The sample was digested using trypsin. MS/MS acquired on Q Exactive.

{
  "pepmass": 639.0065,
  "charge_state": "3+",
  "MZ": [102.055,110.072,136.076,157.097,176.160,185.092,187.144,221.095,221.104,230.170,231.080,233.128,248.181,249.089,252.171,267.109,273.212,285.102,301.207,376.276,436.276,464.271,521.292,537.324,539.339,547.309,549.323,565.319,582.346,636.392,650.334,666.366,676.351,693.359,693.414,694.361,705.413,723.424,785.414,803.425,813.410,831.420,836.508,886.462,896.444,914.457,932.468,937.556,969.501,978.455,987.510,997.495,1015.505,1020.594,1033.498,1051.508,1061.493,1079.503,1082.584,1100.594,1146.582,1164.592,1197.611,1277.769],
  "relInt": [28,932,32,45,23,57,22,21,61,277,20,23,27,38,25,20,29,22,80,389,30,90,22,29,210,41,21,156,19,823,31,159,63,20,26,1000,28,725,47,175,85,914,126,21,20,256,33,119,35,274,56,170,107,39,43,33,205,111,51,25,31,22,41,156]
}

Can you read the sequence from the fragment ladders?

In neutral form, the 3+ precursor at m/z 639.0065 has a mass of 1913.998 Da.

y ions: C-terminus first, starting mass water plus a proton (19.018):
y1 376.276: +357.258 = K(+229.16)
y2 539.339: +163.063 = Y
y3 636.392: +97.053 = P
y4 723.424: +87.032 = S
y5 836.508: +113.084 = L/I
y6 937.556: +101.048 = T
Subtract the last y ion from the whole peptide (MH+): 977.45 = a gap, left open

b-ion ladder, read starting at the N-terminus, from a single proton (1.007):
b1 301.207: +300.200 = A with the terminal +229.16
b2 464.271: +163.064 = Y
b3 565.319: +101.048 = T
b4 694.361: +129.042 = E
b5 831.420: +137.059 = H
b6 978.455: +147.035 = M(+15.99)
b7 1079.503: +101.048 = T

Peptide: (+229.16)-AYTEHM(+15.99)TISPYK(+229.16) | calculated mass: 1913.996 Da. The ladders do not distinguish L from I.

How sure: firm, 99%
Peak annotations: {"102.055": "imm. E", "110.072": "imm. H", "136.076": "imm. Y", "157.097": "internal-SP-CO", "185.092": "internal-SP", "221.095": "internal-M(+15.99)T-CO", "230.170": "whole tag", "231.080": "internal-M(+15.99)T-H2O", "249.089": "internal-M(+15.99)T", "267.109": "internal-EH", "273.212": "a(1)", "285.102": "internal-HM(+15.99)", "301.207": "b(1)", "376.276": "y(1)", "436.276": "a(2)", "464.271": "b(2)", "537.324": "a(3)", "539.339": "y(2)", "547.309": "b(3)-H2O", "565.319": "b(3)", "636.392": "y(3)", "666.366": "a(4)", "676.351": "b(4)-H2O", "694.361": "b(4)", "705.413": "y(4)-H2O", "723.424": "y(4)", "803.425": "a(5)", "813.410": "b(5)-H2O", "831.420": "b(5)", "836.508": "y(5)", "914.457": "b(6)-CH4SO", "937.556": "y(6)", "978.455": "b(6)", "1015.505": "b(7)-CH4SO", "1020.594": "y(7)-CH4SO", "1051.508": "a(7)", "1061.493": "b(7)-H2O", "1079.503": "b(7)"}